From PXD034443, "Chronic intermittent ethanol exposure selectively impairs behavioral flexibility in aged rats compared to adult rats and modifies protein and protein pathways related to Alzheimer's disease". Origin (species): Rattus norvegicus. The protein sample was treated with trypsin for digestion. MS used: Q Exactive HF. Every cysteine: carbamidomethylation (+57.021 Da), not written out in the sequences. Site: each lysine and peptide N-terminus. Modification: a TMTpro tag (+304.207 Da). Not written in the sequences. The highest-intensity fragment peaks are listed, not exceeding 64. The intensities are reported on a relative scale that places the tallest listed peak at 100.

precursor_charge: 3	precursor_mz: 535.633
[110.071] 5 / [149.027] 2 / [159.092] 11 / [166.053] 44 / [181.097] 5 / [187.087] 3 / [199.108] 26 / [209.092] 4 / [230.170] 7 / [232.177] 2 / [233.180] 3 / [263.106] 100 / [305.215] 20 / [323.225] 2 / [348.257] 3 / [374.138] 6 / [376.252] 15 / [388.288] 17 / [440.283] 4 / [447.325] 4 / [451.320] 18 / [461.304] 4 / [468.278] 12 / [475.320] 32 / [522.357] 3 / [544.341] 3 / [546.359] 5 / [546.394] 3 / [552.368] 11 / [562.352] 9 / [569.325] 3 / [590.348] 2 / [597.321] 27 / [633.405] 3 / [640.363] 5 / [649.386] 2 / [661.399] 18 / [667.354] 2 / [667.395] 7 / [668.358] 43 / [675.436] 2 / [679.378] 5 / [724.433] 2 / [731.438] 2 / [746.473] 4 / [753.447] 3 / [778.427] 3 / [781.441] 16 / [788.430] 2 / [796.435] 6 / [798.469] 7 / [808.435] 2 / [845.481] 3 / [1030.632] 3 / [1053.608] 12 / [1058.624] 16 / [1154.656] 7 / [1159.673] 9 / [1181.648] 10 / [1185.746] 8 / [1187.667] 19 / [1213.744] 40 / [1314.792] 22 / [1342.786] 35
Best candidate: YEALKEPM[Oxidation]
Conf.: 99%
Lower-ranked matches: n/a
Formula: C60[13C]14H119N11[15N]4O21S | Explained intensity: 60%
Fragment annotation:
y1	166.05
y2-CH4SO	199.11
y2	263.11
cleaved tag	305.22
y3-H2O	374.14
a1	440.28
b1	468.28
int KE-H2O	544.34
int LK	546.39
int KE	562.35
a2	569.33
b2	597.32
a3	640.36
b3	668.36
int LKE	675.44
int EALK	746.47
a4	753.45
b4	781.44
a5	1185.75
b5	1213.74
a6	1314.79
b6	1342.79